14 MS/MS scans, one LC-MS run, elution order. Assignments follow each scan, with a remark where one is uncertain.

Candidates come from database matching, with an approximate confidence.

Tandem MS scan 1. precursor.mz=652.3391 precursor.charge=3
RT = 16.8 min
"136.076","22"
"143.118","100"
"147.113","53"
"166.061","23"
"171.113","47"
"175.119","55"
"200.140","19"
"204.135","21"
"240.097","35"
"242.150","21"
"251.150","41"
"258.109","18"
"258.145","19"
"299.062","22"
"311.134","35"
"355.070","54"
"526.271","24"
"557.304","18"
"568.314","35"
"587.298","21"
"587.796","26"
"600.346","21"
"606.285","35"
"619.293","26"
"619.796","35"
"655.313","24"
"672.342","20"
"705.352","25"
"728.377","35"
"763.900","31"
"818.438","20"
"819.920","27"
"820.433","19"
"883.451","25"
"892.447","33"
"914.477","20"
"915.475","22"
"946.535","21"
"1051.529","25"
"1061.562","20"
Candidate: none found
Part of the spectrum fits: AVEQALGSHDKLVTNSER/3 at m/z 652.00, with b2 = 171.113 | y1 = 175.119 | y5 = 606.285 | y6 = 705.352 | y7 = 818.438 | y8 = 946.535 | y9 = 1061.562

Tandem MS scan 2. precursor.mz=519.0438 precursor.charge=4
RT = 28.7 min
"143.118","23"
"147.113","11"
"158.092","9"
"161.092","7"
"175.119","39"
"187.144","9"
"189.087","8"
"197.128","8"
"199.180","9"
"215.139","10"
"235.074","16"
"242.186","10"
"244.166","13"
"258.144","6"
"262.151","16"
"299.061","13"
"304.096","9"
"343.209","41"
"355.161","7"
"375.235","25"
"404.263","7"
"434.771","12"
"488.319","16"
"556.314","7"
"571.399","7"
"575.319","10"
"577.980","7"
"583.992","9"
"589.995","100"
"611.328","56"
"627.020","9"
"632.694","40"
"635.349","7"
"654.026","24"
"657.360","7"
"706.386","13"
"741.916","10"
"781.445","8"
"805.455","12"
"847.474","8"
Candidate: no reliable match

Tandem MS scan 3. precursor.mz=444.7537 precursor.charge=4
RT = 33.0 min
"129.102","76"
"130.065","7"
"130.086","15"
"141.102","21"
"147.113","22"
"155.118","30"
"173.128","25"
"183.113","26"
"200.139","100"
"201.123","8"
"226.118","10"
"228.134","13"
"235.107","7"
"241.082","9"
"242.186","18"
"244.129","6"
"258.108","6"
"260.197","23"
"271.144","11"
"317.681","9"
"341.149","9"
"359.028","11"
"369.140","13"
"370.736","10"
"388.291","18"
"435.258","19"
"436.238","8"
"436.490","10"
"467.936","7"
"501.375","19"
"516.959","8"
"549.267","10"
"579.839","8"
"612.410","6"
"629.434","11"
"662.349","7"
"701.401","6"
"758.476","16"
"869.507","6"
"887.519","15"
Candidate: unidentified

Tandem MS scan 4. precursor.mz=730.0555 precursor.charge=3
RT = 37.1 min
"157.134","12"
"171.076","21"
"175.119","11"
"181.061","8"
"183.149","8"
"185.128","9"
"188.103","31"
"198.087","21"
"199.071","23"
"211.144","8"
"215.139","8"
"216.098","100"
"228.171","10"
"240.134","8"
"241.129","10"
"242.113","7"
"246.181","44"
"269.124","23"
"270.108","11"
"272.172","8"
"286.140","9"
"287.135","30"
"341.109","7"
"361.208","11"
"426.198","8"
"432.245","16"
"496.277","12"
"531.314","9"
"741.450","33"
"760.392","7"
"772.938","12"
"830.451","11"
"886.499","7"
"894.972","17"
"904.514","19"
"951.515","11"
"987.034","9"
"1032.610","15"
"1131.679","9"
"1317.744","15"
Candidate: no confident match

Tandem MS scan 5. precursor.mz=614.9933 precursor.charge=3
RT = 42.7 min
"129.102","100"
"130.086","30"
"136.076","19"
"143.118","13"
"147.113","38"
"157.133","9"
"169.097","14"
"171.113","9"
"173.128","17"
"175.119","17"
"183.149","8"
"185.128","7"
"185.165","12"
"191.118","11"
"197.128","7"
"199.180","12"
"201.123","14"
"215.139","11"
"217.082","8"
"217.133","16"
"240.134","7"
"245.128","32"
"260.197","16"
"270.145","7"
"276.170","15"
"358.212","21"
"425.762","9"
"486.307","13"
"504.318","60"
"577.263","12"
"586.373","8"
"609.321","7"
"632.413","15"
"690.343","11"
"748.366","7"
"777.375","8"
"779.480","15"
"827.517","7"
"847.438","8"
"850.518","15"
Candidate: LKDSADFKAIFAPYEK
Estimated confidence: 55%
Identified fragments: y1 = 147.113 | b7 = 777.375 | y1-H2O = 129.102 | y1-NH3 = 130.086 | parent-NH3^3+ = 609.321 | immonium Y = 136.076

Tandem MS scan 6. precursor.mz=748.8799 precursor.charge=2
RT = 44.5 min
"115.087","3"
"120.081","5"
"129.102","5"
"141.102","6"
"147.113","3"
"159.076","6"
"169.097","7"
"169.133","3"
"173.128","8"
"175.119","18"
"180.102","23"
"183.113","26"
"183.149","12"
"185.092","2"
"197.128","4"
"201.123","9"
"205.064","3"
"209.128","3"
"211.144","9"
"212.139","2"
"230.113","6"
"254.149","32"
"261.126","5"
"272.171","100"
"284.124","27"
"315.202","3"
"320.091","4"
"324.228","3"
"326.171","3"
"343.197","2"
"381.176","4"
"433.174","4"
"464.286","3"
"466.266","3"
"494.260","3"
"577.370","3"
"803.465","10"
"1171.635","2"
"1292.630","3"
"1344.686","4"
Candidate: no confident match

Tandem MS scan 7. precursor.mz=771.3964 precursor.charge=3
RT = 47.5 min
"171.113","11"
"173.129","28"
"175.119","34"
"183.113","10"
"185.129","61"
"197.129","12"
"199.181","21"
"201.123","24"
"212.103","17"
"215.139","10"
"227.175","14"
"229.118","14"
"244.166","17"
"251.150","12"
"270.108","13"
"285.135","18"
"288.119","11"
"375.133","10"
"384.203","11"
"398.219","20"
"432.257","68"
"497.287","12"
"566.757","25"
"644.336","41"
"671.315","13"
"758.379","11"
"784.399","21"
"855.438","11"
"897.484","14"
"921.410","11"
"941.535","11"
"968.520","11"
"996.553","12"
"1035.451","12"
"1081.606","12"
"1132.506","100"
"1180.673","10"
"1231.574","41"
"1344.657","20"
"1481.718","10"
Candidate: [+42.0106]-TEVINESNIIERLDDAPSVR
Estimated confidence: 25%
Identified fragments: y1 = 175.119 | y6 = 644.336 | y14-NH3^2+ = 784.399

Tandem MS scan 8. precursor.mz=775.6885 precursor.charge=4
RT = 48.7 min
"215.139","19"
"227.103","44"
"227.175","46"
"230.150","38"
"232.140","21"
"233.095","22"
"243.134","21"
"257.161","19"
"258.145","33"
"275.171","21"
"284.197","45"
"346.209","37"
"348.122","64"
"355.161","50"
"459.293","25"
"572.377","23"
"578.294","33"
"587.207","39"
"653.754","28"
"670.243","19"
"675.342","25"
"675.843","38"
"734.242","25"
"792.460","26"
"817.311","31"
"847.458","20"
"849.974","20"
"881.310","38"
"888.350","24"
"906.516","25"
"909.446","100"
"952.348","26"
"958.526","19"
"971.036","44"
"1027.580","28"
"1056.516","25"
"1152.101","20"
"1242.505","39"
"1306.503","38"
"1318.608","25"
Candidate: none found

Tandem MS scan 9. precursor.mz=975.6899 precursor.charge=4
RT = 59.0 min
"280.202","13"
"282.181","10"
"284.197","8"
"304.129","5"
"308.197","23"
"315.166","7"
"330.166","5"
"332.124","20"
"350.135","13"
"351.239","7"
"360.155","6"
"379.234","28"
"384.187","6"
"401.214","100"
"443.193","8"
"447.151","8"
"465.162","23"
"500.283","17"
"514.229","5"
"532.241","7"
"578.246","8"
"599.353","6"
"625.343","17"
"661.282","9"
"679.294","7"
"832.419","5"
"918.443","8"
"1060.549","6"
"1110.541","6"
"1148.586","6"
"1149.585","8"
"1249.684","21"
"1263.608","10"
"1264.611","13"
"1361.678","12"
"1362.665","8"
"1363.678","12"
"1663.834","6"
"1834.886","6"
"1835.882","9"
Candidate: none found

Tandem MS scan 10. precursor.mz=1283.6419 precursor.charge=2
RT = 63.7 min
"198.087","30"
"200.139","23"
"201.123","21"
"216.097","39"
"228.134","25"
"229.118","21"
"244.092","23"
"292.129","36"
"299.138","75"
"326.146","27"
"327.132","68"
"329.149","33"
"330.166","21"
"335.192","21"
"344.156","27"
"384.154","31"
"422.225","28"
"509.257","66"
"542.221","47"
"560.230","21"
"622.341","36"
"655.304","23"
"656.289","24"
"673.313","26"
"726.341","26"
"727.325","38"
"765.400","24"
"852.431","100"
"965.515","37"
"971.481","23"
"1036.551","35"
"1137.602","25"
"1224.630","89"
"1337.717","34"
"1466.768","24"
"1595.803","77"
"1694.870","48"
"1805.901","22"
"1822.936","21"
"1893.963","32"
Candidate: no confident match

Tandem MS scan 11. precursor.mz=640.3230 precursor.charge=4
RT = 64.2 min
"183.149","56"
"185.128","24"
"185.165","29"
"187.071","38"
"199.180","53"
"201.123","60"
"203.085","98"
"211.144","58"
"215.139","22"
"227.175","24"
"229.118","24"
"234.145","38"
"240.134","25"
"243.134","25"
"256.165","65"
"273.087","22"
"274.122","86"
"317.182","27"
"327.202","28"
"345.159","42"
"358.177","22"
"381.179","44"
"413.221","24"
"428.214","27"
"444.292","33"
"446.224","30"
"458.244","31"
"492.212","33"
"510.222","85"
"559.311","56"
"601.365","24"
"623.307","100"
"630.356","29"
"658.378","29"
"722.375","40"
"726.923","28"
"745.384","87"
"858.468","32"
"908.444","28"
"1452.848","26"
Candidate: no peptide assigned

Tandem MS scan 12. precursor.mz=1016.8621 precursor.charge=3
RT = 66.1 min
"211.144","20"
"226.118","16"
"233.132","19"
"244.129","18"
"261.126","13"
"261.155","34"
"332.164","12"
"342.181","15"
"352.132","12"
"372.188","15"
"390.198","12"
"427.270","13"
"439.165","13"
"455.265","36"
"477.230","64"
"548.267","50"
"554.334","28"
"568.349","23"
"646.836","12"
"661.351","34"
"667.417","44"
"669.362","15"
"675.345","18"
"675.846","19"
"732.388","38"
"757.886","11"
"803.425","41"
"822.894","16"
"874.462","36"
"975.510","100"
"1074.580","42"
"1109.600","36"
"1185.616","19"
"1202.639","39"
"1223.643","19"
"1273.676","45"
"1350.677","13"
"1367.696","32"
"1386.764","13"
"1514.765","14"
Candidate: unidentified

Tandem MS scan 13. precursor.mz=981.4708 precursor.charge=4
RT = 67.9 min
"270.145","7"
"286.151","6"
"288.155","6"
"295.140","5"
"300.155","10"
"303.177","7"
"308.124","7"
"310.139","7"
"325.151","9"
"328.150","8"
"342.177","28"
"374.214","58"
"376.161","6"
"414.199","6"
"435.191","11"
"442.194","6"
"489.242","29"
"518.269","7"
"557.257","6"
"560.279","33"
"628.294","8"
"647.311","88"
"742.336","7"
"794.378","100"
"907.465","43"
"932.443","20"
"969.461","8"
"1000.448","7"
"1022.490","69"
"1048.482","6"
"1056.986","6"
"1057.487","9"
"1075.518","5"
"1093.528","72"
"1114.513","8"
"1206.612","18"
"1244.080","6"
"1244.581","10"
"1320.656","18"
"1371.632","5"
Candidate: none found

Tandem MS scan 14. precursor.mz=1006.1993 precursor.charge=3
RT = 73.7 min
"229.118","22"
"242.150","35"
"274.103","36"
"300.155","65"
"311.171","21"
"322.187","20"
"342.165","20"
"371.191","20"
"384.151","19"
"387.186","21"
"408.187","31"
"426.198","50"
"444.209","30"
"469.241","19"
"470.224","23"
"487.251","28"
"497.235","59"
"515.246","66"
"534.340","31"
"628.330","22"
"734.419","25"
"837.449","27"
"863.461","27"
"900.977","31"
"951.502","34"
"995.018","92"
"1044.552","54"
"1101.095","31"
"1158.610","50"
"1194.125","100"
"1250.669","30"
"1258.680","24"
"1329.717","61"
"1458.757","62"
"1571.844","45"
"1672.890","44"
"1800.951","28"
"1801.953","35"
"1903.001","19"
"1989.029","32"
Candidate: no confident match

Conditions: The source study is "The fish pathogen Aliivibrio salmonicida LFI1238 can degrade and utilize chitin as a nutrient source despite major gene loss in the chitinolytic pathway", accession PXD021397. organism=Aliivibrio salmonicida LFI1238. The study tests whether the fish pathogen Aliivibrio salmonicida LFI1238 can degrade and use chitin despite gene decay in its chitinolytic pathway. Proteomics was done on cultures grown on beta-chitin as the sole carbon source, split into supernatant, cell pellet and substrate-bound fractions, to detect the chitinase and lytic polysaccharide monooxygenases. Conditions of this sample: strain: LFI1238; medium: minimal medium with 1% beta-chitin as sole carbon source; time: mid-exponential phase. The peptides come from proteins digested with trypsin. Mass spectrometer Q Exactive, fragmentation HCD.